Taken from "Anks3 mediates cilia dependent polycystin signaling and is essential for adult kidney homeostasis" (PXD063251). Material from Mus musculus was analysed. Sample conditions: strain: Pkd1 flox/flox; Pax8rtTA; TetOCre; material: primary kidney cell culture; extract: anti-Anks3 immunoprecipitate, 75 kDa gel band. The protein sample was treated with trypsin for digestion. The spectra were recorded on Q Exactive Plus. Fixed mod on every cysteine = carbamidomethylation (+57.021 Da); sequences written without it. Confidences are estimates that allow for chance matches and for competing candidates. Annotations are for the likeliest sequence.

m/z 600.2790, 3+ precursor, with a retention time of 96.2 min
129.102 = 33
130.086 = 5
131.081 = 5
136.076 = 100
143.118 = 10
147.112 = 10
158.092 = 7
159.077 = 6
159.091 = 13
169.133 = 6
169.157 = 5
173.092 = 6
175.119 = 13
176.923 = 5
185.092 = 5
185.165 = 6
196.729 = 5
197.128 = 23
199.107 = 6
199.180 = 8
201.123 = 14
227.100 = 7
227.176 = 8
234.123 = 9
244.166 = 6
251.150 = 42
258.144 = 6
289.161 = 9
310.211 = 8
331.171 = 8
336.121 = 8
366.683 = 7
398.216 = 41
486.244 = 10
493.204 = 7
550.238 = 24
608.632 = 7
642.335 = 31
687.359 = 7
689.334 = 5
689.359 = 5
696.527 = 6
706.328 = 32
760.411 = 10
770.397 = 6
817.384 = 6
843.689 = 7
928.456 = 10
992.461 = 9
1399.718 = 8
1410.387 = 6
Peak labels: immonium Y (136.076) | y1-NH3+ (158.092) | y1+ (175.119) | int(GLS) (258.144) | y2+ (289.161) | b3+ (336.121) | y4-CH4SO+ (486.244) | y4+ (550.238) | y6-CH4SO+ (642.335) | y6+ (706.328) | y9-CH4SO+ (928.456) | y9+ (992.461) | y14-CH4SO+ (1399.718)
Call: DGYMGIGLSAQGVNM(ox)NR 0.90
Mods: oxidation on M15; Elemental formula: C73H119N23O26S2; Bonds covered: 6 of 16; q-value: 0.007; Observed mass: 1797.815 Da; Stretches of unproven order: D1-Y3, M4-L8, S9-Q11, G12-V13, N14-M15